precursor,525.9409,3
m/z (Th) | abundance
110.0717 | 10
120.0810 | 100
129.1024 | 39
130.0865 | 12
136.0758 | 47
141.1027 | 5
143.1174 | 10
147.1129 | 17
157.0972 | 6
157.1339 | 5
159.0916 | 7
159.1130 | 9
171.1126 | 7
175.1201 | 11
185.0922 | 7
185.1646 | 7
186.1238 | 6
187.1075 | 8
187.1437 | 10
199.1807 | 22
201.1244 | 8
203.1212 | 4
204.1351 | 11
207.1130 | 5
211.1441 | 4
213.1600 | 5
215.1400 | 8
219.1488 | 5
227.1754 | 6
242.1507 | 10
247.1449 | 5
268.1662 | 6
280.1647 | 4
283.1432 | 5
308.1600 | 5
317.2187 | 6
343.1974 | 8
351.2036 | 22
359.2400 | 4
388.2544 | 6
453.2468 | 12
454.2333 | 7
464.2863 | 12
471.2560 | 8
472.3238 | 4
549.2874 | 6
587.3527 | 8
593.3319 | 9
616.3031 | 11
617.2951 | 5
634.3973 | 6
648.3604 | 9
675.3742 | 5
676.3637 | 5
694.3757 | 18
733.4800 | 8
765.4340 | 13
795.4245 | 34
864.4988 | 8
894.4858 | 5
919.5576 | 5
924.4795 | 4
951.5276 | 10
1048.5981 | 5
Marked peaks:
147.11	y1
204.14	y2
351.20	y3
464.29	y4
593.33	y5
694.38	y6
795.42	y7
343.20	b3
471.26	b4
129.10	y1-H2O
130.09	y1-NH3
186.12	y2-H2O
187.11	y2-NH3
676.36	y6-H2O
924.48	y8-H2O
453.25	b4-H2O
454.23	b4-NH3
616.30	b5-H2O
617.30	b5-NH3
187.14	internal TL-CO
215.14	internal TL
242.15	internal LQ
120.08	imm(F)
136.08	imm(Y)
Proposed peptide: QTLQYFTTELFGK, 0.98
Calculated mass: 1574.7981 Da
Share of listed intensity explained: 61%
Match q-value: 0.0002
Precursor neutral mass: 1574.801 Da
Order taken from the database: Q1-L3, Y5-F6

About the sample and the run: Sample: Maribacter sp. MAR_2009_72. Recorded for this sample: strain: MAR_2009_72 (DSM 29384); material: cells; medium: HaHa_100V with 0.3 g/L casamino acids; treatment: galactose; dose: 2 g/L; time: harvest at OD600 0.25. The proteins underwent trypsin digestion. Instrument used: Q Exactive HF. Fragmentation used: HCD.